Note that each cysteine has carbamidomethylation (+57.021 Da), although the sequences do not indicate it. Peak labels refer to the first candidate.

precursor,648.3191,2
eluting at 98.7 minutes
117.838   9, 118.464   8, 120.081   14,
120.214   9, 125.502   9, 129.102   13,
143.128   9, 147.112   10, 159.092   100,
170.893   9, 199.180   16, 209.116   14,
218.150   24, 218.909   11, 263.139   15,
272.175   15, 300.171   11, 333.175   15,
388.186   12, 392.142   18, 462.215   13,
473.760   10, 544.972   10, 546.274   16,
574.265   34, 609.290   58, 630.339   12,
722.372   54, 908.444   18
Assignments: Imm-F at 120.08, y1-H2O at 129.10, y1 at 147.11, Imm-W at 159.09, y2 at 218.15, int(LW-CO) at 272.18, int(LW) at 300.17, y3 at 333.18, b3 at 388.19, int(FED) at 392.14, y4 at 462.22, a4 at 546.27, b4 at 574.27, y5 at 609.29, y6 at 722.37, y7 at 908.44
Peptide call: (-17.03)-QYLWLFEDAK
Reliability: 0.99
Mods: cyclisation to pyroglutamate on the N-terminus
Monoisotopic mass: 1294.6234 Da
Intensity explained: 75%
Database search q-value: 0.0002
Species: Marchantia polymorpha
Residues the ladder does not order: Q1-L3

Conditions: The specimen is from Marchantia polymorpha. Protease used: trypsin. Note that the data were acquired on Q Exactive Plus with HCD fragmentation.